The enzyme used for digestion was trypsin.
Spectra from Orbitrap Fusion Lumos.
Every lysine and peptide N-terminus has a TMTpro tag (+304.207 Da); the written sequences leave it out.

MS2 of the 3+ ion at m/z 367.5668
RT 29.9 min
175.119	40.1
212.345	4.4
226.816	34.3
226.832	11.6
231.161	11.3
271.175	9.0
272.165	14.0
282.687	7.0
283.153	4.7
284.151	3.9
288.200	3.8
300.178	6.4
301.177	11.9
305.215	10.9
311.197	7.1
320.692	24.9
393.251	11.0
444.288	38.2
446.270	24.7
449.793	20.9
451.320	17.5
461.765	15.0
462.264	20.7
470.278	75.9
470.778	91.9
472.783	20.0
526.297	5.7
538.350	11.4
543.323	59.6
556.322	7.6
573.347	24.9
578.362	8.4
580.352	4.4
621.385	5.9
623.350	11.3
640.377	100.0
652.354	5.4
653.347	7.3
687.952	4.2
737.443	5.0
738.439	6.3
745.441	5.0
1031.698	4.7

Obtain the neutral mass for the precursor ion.
1099.679 Da, obtained as 3 × (m/z − 1.00728).

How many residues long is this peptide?
Peptide length = 7 residues.

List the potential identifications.
RPPGTLR
Estimated probability: 98%

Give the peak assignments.
175.119 y1 +R
288.200 y2 +L
446.270 y4 +GT
543.323 y5 +P
272.165 y5 2+
640.377 y6 +P
320.692 y6 2+
231.161 b1 2+ +R
271.175 y2-NH3
526.297 y5-NH3
623.350 y6-NH3
305.215 whole tag